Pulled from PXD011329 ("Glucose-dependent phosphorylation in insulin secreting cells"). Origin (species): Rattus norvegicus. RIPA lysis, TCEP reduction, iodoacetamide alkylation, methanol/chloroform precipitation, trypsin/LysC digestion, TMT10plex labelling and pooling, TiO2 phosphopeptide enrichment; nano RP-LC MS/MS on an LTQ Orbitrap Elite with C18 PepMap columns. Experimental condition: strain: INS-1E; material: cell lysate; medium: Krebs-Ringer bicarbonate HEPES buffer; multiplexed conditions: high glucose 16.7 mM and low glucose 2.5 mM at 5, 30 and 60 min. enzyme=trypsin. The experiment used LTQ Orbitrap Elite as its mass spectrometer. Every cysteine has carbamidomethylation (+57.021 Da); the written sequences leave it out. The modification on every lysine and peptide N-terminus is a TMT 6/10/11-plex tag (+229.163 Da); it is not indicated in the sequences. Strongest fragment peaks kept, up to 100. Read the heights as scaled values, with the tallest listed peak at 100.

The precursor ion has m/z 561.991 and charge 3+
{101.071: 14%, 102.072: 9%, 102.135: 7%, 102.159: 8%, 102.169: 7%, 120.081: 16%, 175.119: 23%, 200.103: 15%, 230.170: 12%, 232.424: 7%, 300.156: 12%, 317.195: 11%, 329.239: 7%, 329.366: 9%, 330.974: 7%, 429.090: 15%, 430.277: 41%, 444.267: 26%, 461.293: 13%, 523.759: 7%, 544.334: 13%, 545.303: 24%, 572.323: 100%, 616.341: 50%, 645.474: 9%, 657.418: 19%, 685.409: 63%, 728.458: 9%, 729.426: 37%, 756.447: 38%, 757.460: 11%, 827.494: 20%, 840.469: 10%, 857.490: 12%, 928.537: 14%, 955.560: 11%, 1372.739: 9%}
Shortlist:
  VDQLAAQLADLAAR | near certain
Modified residues: only the fixed ones | Formula: C70[13C]4H127N20[15N]O23 | Calculated monoisotopic mass: 1682.9518 Da | Observed mass: 1682.951 Da | Stretches of unproven order: none
Fragment annotation: 101.071 -> immonium Q, 175.119 -> y1, 200.103 -> AQ internal, 230.170 -> intact tag, 300.156 -> LAD internal, 317.195 -> y3, 329.239 -> b1, 430.277 -> y4, 444.267 -> b2, 544.334 -> a3, 545.303 -> y5, 572.323 -> b3, 616.341 -> y6, 657.418 -> a4, 685.409 -> b4, 729.426 -> y7, 756.447 -> b5, 827.494 -> b6, 840.469 -> y8-NH3, 857.490 -> y8